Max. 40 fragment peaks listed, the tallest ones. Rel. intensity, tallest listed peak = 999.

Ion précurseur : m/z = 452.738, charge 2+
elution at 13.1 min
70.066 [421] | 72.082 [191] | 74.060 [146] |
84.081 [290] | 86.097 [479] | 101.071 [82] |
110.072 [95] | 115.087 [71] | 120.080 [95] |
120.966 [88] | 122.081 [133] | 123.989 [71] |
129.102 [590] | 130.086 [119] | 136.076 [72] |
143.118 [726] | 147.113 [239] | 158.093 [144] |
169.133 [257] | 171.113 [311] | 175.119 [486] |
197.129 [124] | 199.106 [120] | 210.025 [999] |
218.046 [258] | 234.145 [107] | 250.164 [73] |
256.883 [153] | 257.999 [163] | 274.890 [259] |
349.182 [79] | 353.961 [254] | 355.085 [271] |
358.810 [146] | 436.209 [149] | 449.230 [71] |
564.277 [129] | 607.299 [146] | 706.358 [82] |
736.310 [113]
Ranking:
1. TPVSASGASK | 0.98
Intensity explained: 32%
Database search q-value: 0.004
Species: Mus musculus
Observed mass: 903.461 Da
Order not fixed by the main ion series: T1-P2, S4-A5, S6-A8
Peak annotations:
- 70.066: Imm-P
- 72.082: Imm-V
- 74.060: a1
- 84.081: Imm-K-17
- 129.102: y1-18
- 130.086: y1-17
- 147.113: y1
- 171.113: a2
- 199.106: b2
- 234.145: y2
- 449.230: y5
- 607.299: y7
- 706.358: y8

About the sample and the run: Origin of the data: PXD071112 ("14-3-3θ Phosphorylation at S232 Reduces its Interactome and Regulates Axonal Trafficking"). The sample was taken from Mus musculus. Experimental condition: material: cerebral cortex; genotype: 14-3-3θ S232A knock-in; sex: female; time: 3 months of age; extract: anti-14-3-3θ immunoprecipitation. The proteins were cleaved with trypsin. Spectra from LTQ Orbitrap Velos, fragmentation method HCD.